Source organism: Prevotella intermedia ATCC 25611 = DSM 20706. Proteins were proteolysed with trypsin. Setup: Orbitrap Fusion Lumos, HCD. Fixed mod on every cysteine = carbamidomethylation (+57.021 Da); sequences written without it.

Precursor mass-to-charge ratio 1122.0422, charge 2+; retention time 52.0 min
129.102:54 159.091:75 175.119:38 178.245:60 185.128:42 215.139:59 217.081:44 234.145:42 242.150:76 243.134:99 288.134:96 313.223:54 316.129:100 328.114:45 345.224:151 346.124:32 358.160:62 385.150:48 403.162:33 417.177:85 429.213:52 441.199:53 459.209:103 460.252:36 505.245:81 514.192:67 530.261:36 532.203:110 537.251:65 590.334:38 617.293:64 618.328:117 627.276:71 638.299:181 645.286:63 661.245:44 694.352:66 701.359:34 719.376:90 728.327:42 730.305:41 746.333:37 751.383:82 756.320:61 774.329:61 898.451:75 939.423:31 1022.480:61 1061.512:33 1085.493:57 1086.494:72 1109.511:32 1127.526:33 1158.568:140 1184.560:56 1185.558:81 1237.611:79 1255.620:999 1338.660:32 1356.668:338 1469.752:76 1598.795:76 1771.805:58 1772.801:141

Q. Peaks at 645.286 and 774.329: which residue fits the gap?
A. Observed difference: 129.043. Matching residue: glutamate (E). Residue mass: 129.043.

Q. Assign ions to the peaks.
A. 234.145: y2, 537.251: y5, 638.299: y6, 751.383: y7, 898.451: y8, 1061.512: y9, 1158.568: y10, 1255.620: y11, 1356.668: y12, 1469.752: y13, 1598.795: y14, 243.134: b2, 358.160: b3, 459.209: b4, 645.286: b5, 774.329: b6, 129.102: y1-H2O, 1237.611: y11-H2O, 1338.660: y12-H2O, 441.199: b4-H2O, 627.276: b5-H2O, 756.320: b6-H2O, 215.139: a2, 617.293: a5, 746.333: a6, 217.081: int(DT), 288.134: int(TW), 316.129: int(WE), 328.114: int(EDT-H2O), 346.124: int(EDT), 385.150: int(DTW-H2O), 403.162: int(DTW), 417.177: int(TWE), 429.213: int(WEI), 505.245: int(PPYF), 530.261: int(TWEI), 532.203: int(EDTW), 618.328: int(PPYFI), 719.376: int(PPYFIT), 159.091: imm W

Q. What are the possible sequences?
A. LEDTWEITPPYFITSSESK
Posterior probability: 0.99

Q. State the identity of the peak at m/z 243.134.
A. At m/z 243.134 the ion is b2, which denotes the first 2 residues (LE), charge 1+.

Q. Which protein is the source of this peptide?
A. Probable GTP-binding protein EngB (engB, A0A2D3LMQ0), residues 163 to 181.

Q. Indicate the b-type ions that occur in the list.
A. b2, b3, b4, b5 and b6.

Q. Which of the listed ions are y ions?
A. y2, y5, y6, y7, y8, y9, y10, y11, y12, y13 and y14.